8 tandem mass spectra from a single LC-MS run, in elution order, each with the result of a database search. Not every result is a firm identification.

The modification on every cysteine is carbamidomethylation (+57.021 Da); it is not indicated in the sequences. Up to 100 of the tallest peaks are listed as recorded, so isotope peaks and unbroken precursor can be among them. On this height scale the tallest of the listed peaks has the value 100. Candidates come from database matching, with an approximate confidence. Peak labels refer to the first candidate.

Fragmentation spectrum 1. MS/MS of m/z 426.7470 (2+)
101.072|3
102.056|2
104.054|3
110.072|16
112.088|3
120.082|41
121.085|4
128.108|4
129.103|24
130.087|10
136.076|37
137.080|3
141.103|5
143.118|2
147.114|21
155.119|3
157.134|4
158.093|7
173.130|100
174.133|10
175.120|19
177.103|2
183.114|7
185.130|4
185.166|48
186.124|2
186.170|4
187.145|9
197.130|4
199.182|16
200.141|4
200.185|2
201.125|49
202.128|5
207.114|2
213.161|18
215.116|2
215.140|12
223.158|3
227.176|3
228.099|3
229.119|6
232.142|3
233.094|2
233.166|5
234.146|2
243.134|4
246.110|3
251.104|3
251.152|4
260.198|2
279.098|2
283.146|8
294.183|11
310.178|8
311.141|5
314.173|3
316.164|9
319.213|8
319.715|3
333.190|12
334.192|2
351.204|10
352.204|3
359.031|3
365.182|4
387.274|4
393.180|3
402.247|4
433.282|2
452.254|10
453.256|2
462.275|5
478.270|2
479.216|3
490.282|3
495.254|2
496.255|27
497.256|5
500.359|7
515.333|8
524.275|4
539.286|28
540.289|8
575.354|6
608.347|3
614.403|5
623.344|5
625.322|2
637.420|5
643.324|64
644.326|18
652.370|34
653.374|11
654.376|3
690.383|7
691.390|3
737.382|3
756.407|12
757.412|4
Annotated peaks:
147.114 → y1 +K
294.183 → y2 +F
351.204 → y3 +G
452.254 → y4 +T
539.286 → y5 +S
652.370 → y6 +I
201.125 → b2 +SL
129.103 → y1-H2O
130.087 → y1-NH3
183.114 → b2-H2O
173.130 → a2
228.099 → int(STG-H2O)
246.110 → int(STG)
393.180 → int(STGF)
120.082 → immonium F
121.085 → immonium F M+1
174.133 → a2 M+1
202.128 → b2 M+1
453.256 → y4 M+1
540.289 → y5 M+1
653.374 → y6 M+1
654.376 → y6 M+2
Candidate: SLISTGFK
Certainty: high
Theoretical neutral mass: 851.4753 Da
Precursor mass error: +4.9 ppm
Intensity explained: 42%
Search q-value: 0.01
Organism: Candida albicans

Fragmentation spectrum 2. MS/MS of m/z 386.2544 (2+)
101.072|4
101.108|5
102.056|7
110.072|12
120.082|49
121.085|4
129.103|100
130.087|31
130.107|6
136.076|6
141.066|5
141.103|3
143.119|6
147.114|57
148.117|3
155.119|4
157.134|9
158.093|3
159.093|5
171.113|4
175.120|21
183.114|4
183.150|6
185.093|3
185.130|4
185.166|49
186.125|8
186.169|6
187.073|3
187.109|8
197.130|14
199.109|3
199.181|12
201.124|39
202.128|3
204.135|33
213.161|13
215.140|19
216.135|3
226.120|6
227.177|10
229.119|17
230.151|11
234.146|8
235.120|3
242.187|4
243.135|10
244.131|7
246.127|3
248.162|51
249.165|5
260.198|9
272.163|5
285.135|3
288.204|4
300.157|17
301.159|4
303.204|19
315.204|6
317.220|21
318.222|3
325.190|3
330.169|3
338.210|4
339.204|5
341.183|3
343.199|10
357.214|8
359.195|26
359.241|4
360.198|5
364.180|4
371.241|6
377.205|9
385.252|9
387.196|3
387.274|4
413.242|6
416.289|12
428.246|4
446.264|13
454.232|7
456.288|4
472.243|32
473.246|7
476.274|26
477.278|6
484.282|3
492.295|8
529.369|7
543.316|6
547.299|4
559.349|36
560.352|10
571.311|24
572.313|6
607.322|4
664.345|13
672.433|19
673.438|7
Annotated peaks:
147.114 → y1 +K
260.198 → y2 +L
317.220 → y3 +G
446.264 → y4 +E
559.349 → y5 +L
672.433 → y6 +L
213.161 → b2 +VL
129.103 → y1-H2O
130.087 → y1-NH3
242.187 → y2-H2O
185.166 → a2
300.157 → int(LEG)
413.242 → int(LLEG)
101.108 → immonium K
102.056 → immonium E
130.107 → y1-H2O M+1
148.117 → y1 M+1
186.169 → a2 M+1
301.159 → int(LEG) M+1
318.222 → y3 M+1
560.352 → y5 M+1
673.438 → y6 M+1
Candidate: VLLEGLK
Certainty: high
Theoretical neutral mass: 770.4902 Da
Precursor mass error: +5.3 ppm
Intensity explained: 36%
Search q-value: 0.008
Organism: Candida albicans

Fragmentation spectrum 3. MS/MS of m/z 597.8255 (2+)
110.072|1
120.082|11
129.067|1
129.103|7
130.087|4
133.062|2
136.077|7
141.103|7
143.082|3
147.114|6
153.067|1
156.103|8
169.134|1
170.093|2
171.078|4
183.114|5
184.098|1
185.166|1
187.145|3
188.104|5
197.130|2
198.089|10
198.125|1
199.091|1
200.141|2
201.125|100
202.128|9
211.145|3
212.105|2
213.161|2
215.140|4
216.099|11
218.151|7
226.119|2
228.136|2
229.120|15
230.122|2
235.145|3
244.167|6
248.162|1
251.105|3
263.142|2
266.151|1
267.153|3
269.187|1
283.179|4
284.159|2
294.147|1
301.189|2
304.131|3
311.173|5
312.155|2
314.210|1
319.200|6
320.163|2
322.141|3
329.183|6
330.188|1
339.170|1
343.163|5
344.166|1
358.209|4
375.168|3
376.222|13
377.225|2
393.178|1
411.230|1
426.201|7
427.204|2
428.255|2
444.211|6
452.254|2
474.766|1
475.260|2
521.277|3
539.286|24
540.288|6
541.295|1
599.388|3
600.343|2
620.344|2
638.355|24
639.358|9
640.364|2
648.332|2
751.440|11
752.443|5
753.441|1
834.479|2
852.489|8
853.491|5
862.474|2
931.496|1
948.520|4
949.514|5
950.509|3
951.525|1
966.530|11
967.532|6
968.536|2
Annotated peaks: no assignments
Candidate: unassigned

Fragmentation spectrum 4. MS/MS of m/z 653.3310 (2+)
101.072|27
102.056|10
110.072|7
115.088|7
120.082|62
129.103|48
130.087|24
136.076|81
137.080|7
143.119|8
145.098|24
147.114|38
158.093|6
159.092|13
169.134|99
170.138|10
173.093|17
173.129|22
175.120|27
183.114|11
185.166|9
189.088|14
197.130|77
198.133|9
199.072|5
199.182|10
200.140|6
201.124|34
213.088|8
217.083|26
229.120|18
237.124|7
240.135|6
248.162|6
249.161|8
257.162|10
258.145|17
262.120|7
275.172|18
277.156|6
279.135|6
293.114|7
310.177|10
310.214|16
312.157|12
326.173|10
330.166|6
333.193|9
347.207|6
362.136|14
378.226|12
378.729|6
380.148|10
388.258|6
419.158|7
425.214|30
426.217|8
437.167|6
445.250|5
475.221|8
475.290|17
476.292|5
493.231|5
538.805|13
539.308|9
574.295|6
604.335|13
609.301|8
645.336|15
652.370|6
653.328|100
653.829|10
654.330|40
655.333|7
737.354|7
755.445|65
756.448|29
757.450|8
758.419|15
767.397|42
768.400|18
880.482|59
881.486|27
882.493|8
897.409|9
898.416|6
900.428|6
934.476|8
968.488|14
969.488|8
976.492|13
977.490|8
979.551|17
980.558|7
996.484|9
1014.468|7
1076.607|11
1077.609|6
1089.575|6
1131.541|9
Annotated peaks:
147.114 → y1 +K
333.193 → y2 +W
976.492 → y8
1089.575 → y9 +L
217.083 → b2 +TD
330.166 → b3 +L
129.103 → y1-H2O
130.087 → y1-NH3
199.072 → b2-H2O
312.157 → b3-H2O
189.088 → a2
653.328 → prec++
102.056 → immonium E
159.092 → immonium W
653.829 → prec++ M+1
977.490 → y8 M+1
Candidate: TDLVMLNGEWK
Certainty: low
Further peaks fit a co-eluting peptide: AAFNYQFDATR [z=2] - y1 175.120, y3 347.207, y5 609.301, y6 737.354, y7 900.428, y8 1014.468

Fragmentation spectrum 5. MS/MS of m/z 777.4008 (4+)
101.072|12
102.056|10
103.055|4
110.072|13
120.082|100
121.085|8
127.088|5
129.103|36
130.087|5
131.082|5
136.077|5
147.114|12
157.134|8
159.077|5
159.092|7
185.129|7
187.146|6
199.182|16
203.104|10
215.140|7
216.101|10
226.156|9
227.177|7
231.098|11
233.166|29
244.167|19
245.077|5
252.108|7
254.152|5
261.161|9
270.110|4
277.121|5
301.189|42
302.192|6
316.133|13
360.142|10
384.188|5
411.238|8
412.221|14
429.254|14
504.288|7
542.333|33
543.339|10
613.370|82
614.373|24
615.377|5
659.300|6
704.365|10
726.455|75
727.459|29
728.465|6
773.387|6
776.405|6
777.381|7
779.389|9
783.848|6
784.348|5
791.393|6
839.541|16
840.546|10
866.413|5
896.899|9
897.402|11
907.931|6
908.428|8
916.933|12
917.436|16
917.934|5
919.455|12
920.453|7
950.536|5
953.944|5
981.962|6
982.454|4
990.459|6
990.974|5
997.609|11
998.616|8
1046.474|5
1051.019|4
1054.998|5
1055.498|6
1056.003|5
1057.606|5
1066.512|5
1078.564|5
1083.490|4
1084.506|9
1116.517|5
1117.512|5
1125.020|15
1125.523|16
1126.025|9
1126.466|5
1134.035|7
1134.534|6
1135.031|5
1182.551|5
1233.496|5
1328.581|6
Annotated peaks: no assignments
Candidate: unassigned

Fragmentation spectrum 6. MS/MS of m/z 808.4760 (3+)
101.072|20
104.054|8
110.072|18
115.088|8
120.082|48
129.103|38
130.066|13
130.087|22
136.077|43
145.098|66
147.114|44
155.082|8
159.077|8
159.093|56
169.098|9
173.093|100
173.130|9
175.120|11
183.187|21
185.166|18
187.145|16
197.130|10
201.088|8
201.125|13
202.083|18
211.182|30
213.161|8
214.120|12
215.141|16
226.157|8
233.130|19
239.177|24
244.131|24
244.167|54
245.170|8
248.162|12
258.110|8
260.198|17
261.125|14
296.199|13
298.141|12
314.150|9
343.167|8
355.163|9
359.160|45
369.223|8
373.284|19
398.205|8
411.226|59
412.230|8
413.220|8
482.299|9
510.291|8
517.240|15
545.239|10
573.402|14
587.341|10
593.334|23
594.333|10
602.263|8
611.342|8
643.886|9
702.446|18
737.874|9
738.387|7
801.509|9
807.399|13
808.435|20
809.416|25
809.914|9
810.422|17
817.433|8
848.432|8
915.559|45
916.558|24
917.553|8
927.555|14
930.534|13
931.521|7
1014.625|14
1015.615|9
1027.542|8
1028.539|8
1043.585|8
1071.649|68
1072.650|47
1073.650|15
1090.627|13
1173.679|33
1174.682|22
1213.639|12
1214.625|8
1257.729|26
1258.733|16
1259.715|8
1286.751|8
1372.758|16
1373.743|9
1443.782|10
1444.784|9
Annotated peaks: no assignments
Candidate: no peptide assigned
Seems to contain ions of: TAADWGVNVESILIK [z=2] - y1 147.114, b2 173.093, b3 244.131, y2 260.198, y3 373.284, b5 545.239, y7 801.509, y9 1014.625, y11 1257.729, y13 1443.782

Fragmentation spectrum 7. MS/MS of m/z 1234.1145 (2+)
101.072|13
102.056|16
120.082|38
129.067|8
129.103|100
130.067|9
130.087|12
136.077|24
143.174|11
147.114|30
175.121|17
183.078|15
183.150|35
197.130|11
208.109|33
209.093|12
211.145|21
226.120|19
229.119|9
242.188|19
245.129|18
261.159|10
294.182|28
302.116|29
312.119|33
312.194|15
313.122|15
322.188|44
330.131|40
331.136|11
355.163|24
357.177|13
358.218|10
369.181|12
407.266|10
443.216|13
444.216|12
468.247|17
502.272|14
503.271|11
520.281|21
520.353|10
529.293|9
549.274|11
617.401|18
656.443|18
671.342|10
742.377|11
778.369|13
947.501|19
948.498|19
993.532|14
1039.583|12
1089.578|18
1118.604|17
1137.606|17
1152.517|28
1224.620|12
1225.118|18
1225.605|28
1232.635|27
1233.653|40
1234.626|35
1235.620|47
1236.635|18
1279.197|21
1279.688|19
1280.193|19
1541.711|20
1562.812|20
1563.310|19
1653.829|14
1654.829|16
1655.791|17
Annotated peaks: no assignments
Candidate: none found

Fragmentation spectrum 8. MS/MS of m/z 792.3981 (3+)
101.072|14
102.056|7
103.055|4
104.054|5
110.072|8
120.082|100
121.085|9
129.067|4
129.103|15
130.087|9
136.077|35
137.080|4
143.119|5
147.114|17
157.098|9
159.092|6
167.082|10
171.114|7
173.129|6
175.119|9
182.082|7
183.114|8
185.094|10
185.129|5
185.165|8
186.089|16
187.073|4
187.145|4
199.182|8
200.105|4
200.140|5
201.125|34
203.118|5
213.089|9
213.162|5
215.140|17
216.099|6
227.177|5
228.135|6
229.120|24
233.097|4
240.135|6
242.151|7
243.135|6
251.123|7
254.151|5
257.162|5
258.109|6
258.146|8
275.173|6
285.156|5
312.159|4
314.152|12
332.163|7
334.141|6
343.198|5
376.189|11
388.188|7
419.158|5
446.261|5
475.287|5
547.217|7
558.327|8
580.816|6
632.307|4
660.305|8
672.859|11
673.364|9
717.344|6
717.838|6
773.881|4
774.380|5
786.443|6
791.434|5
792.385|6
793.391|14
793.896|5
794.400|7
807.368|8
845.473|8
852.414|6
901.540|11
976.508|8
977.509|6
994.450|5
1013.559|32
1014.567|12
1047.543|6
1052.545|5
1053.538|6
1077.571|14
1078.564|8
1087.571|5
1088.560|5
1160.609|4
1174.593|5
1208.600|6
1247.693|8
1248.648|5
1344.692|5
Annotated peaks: no assignments
Candidate: no peptide assigned

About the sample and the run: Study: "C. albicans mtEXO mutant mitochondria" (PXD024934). Sample: Candida albicans. Isolated mitochondria; filter-aided sample preparation with trypsin digestion on 30 kDa spin filters; LC-MS/MS on an LTQ Orbitrap Elite. Protease: trypsin. Fragmentation: HCD; instrument: LTQ Orbitrap Elite.